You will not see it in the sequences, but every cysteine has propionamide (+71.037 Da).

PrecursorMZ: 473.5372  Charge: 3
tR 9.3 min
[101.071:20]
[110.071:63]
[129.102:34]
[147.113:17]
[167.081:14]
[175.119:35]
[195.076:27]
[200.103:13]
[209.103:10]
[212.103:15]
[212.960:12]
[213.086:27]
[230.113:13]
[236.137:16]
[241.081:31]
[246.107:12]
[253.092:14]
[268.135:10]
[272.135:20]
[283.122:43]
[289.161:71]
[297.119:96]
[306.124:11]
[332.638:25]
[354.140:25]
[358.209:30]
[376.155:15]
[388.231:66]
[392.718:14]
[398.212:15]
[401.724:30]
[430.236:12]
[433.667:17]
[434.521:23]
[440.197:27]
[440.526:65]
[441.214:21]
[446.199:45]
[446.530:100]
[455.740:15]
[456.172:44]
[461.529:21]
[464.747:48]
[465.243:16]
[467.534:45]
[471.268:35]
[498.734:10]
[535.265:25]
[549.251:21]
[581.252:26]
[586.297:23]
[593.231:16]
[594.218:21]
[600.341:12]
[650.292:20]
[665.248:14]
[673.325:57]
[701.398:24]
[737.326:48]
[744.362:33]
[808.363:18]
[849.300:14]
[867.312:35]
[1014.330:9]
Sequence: QETDHASDM[+15.9949]VNR 99%
Modifications: oxidation on M9
Mass error: +0.4 ppm
Share of listed intensity explained: 58%
Backbone bonds with an ion: 8 of 11
Species: Bos taurus
Neutral mass: 1417.590 Da
Ions assigned:
297.119	b(5)-18^2
289.161	y(2)
388.231	y(3)
110.071	Imm-H
673.325	y(6)-64
737.326	y(6)
467.534	prec-18^3
456.172	b(4)-18
867.312	b(8)-17
471.268	y(4)-64
175.119	y(1)
744.362	y(7)-64
241.081	b(2)-17
581.252	y(10)^2
332.638	b(6)-18^2
535.265	y(4)
354.140	int. TDH
586.297	y(5)-64
549.251	y(10)-64^2
594.218	b(5)-17
101.071	a(1)
272.135	y(2)-17
650.292	y(5)
808.363	y(7)
433.667	b(8)-18^2
593.231	b(5)-18
236.137	y(4)-64^2
376.155	b(7)-18^2
253.092	int. DH
665.248	b(6)-17
230.113	a(2)
306.124	b(5)^2
268.135	y(4)^2
209.103	int. HA

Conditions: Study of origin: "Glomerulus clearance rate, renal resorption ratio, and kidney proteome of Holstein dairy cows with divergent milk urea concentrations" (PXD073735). The sample was prepared from Bos taurus. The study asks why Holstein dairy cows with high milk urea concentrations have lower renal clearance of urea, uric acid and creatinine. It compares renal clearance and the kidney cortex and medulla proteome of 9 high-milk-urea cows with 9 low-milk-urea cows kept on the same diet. Kidney cortex and medulla powder was lysed, separated by SDS-PAGE, and each lane cut into 10 slices for in-gel trypsin digestion. Peptides were run on EASY-nLC 1200 C18 nanoLC with a Q Exactive HF Orbitrap; slice data merged per animal. Protease for the digest: trypsin. The data come from Q Exactive HF.